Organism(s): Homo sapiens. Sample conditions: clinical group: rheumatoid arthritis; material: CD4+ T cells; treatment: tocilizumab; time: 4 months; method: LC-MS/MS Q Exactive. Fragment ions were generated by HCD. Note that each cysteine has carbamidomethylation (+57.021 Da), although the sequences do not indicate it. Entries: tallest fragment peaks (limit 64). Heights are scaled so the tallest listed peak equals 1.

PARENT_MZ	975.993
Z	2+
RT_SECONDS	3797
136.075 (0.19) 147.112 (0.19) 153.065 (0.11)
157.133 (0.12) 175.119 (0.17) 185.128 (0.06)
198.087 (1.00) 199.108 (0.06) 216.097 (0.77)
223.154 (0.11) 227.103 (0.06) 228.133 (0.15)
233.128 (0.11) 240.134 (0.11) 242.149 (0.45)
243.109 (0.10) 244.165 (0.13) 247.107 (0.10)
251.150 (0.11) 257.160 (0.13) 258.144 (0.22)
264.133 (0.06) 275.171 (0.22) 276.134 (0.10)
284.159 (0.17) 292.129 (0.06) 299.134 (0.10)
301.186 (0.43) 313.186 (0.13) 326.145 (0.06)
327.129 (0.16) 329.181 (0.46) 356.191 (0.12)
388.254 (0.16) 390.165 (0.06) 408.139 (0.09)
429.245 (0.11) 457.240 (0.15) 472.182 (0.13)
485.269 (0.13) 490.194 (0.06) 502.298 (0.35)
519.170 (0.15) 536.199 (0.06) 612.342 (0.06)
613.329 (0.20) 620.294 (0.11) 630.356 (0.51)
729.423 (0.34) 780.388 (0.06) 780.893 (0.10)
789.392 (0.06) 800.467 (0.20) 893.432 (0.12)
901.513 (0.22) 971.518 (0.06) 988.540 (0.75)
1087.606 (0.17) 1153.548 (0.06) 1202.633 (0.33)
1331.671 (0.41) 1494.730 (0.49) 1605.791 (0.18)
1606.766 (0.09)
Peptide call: GSALQYEDVSTAVQNLQK
Est. probability: 0.99
Mods: none
Theoretical neutral mass: 1949.9694 Da
Bonds covered: 15 of 17
From protein: Vacuolar protein sorting-associated protein VTA1 homolog (VTA1, Q9NP79)
Location: 280-297
Taxon: Homo sapiens
What each peak is: 136.08 (Imm-Y), 147.11 (y1), 157.13 (int. AL-CO), 185.13 (int. AL), 198.09 (b3-H2O), 216.10 (b3), 228.13 (int. VQ), 242.15 (int. LQ), 243.11 (int. QN), 257.16 (y2-H2O), 258.14 (y2-NH3), 264.13 (int. QY-CO), 275.17 (y2), 292.13 (int. QY), 301.19 (a4), 313.19 (int. ALQ), 329.18 (b4), 356.19 (int. QNL), 388.25 (y3), 408.14 (int. YED), 429.25 (a5), 457.24 (b5), 485.27 (y4-NH3), 502.30 (y4), 536.20 (int. QYED), 613.33 (y5-NH3), 630.36 (y5), 729.42 (y6), 800.47 (y7), 901.51 (y8), 971.52 (y9-NH3), 988.54 (y9), 1087.61 (y10), 1202.63 (y11), 1331.67 (y12), 1494.73 (y13)